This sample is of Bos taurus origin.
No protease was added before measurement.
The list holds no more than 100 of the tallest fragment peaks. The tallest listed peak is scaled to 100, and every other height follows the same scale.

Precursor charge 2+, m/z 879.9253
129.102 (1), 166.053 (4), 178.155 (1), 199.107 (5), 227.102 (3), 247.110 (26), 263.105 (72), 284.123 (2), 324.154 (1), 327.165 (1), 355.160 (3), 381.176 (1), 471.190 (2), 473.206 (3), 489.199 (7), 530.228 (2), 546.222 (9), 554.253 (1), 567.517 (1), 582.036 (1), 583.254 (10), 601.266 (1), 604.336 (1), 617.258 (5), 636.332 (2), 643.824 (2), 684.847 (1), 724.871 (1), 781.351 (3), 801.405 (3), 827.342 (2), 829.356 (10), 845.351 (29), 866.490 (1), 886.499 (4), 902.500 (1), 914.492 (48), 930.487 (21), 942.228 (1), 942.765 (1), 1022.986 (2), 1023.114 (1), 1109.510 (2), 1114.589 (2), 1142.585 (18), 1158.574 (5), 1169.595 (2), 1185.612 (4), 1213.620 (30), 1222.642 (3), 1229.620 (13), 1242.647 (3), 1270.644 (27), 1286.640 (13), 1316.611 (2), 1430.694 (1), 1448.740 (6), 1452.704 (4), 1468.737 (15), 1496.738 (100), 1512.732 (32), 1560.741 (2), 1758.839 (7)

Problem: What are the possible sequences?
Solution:
- TPMLMRALPMAGPEPM[Oxidation] (prob. 99%)

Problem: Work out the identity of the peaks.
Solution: y1 = 166.053, b2 = 199.107, internal PE = 227.102, y2 = 263.105, internal GPE = 284.123, internal PEP = 324.154, internal AGPE = 355.160, internal GPEP = 381.176, y4-18 = 471.190, y4 = 489.199, y5 = 546.222, internal PMAGPE = 583.254, y6 = 617.258, y8-64 = 781.351, b7 = 801.405, y8-18 = 827.342, y8 = 845.351, a8 = 886.499, b8 = 914.492, a10 = 1114.589, b10 = 1142.585, b11 = 1213.620, a12 = 1242.647, b12 = 1270.644, y12 = 1316.611, a14 = 1468.737, b14 = 1496.738, y14 = 1560.741, precursor = 1758.839

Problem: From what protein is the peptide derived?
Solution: Ia antigen-associated invariant chain (CD74, A0A3Q1MEG8), residues 95 to 110 (other genes whose proteins hold it: 1).